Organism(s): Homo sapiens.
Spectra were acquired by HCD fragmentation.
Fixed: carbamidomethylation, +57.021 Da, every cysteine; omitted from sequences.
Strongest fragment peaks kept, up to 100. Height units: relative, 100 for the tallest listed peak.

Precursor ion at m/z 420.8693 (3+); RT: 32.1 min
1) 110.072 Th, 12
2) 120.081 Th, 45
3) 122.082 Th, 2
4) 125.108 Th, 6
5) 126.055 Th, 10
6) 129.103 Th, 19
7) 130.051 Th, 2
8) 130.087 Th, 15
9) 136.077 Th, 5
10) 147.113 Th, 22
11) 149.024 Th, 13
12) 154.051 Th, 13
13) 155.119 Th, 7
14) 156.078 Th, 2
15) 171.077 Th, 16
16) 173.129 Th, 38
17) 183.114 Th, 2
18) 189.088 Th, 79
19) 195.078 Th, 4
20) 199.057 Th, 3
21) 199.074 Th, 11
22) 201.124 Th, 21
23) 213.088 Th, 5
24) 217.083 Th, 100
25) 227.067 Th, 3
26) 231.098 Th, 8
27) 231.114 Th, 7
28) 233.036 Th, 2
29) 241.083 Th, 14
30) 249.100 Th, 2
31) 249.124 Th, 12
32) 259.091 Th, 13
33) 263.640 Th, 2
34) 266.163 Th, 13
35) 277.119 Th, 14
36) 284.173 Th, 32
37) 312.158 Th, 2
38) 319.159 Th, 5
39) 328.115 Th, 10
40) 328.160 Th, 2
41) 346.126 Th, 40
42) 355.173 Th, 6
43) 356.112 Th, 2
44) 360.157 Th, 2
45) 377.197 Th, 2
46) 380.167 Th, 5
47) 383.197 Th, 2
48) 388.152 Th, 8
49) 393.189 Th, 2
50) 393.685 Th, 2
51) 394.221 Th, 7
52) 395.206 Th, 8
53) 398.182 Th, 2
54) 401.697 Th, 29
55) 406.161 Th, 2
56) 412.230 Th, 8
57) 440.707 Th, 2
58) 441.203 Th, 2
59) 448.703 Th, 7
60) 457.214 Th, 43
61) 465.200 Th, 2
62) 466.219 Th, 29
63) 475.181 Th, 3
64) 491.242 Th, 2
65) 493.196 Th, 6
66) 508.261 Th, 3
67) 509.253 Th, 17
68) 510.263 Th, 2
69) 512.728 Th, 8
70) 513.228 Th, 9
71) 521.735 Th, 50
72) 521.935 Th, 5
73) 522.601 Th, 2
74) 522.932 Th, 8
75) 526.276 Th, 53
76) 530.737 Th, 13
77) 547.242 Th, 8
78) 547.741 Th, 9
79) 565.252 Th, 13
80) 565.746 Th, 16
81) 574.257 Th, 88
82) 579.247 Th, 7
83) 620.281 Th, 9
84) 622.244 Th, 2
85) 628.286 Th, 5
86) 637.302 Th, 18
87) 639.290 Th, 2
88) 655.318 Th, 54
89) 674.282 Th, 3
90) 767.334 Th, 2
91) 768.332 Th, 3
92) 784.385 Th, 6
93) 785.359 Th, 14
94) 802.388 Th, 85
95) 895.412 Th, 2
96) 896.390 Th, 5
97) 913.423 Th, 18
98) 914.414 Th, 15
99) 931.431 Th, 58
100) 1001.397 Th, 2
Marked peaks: 110.072 (imm. H), 120.081 (imm. F), 129.103 (y1-H2O+), 130.087 (y1-NH3+), 147.113 (y1+), 173.129 (a2+), 183.114 (b2-H2O+), 189.088 (internal-SE-CO), 199.074 (internal-SE-H2O), 201.124 (b2+), 217.083 (internal-SE), 231.098 (internal-EE-CO), 241.083 (internal-EE-H2O), 249.124 (internal-EF-CO), 259.091 (internal-EE), 263.640 (y4++), 266.163 (y2-H2O+), 277.119 (internal-EF), 284.173 (y2+), 312.158 (b3-H2O+), 319.159 (y5-H2O++), 328.115 (internal-SEE-H2O), 328.160 (y5++), 346.126 (internal-SEE), 380.167 (internal-NQH), 388.152 (internal-EEF-H2O), 394.221 (y3-H2O+), 395.206 (y3-NH3+), 401.697 (y6++), 406.161 (internal-EEF), 412.230 (y3+), 441.203 (b4-H2O+), 457.214 (y7-H2O++), 466.219 (y7++), 493.196 (internal-SEEF), 508.261 (y4-H2O+), 509.253 (y4-NH3+), 521.735 (y8-H2O++), 526.276 (y4+), 530.737 (y8++), 565.252 (y9-H2O++), 565.746 (y9-NH3++), 574.257 (y9++), 637.302 (y5-H2O+), 655.318 (y5+), 785.359 (y6-NH3+), 802.388 (y6+), 913.423 (y7-H2O+), 931.431 (y7+)
Candidate sequences:
1. LSEEFENQHK - 0.99
Mods: none; Molecular formula: C54H81N15O20; Theoretical neutral mass: 1259.5782 Da; Error: +6.2 ppm; Explained intensity: 82%; From protein: Probable methyltransferase-like protein 25 (METTL25, Q8N6Q8); Position in protein: 417-426; Organism: Homo sapiens; Order not fixed by the main ion series: none